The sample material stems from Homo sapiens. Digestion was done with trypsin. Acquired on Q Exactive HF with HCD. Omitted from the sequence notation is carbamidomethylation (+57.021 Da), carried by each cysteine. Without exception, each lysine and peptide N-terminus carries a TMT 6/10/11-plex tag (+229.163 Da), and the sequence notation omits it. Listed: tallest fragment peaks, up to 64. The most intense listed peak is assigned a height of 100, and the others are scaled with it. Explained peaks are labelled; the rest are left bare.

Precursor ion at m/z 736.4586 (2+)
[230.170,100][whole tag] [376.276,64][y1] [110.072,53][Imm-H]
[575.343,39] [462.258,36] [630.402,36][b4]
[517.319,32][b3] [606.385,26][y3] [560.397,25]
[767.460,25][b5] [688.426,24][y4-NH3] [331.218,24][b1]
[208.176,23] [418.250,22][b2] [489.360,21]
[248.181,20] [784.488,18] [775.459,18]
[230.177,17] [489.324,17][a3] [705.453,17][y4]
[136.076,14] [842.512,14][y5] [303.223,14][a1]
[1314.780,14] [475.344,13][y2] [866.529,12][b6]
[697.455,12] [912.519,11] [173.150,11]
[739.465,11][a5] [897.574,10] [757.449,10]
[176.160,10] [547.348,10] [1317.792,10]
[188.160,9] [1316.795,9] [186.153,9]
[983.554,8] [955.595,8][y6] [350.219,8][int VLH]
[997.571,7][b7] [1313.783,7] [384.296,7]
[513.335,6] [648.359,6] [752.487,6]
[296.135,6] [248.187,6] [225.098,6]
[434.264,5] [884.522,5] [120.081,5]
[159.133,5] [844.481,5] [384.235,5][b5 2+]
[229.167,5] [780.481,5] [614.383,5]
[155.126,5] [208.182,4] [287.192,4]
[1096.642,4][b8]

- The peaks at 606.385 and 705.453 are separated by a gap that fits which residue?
  The interval measures 99.068 and matches valine (V), residue mass 99.068.

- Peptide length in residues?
  Its length is 9 residues.

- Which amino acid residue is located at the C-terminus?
  Lysine (K)

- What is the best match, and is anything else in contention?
  1. TSVLHVMVK (confidence 0.99)

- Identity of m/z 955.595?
  The ion y6 accounts for m/z 955.595: the last 6 residues (LHVMVK), charge 1+.

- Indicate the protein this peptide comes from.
  Pyruvate dehydrogenase phosphatase regulatory subunit, mitochondrial (PDPR, Q8NCN5), residues 210 to 218.